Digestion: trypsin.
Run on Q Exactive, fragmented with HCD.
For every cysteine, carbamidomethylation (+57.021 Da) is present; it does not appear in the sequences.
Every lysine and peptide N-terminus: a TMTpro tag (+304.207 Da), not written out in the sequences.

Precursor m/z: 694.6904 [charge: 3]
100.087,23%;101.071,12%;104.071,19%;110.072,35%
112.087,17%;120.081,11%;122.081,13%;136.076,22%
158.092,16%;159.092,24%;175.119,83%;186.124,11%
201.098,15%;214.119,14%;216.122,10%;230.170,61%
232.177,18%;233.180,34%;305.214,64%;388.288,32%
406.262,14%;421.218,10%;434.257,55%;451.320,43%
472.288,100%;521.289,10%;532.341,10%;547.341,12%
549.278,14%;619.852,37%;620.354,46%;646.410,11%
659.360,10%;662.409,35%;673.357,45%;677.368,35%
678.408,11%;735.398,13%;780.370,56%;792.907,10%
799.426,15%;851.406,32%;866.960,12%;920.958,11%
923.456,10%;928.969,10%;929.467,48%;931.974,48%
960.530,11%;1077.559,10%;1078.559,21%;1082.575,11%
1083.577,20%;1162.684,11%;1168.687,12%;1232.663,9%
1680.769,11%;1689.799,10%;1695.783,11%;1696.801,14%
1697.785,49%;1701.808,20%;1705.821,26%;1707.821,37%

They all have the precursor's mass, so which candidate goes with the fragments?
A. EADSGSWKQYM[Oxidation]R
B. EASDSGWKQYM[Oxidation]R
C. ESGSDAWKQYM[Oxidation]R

Chosen: C (ESGSDAWKQYM[Oxidation]R). Per candidate, the matched b and y ions number 5 for A, 5 for B and 7 for C.

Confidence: 0.99
Marked peaks: 175.119: y1 | 305.214: intact tag | 780.370: b5 | 434.257: b1 | 673.357: parent-CH4SO^3 | 851.406: b6 | 159.092: imm W | 136.076: imm Y | 112.087: imm R-NH3 | 158.092: y1-NH3 | 799.426: b9^2 | 549.278: y4-CH4SO | 406.262: a1 | 735.398: b8^2 | 101.071: imm Q | 521.289: b2 | 421.218: y3-CH4SO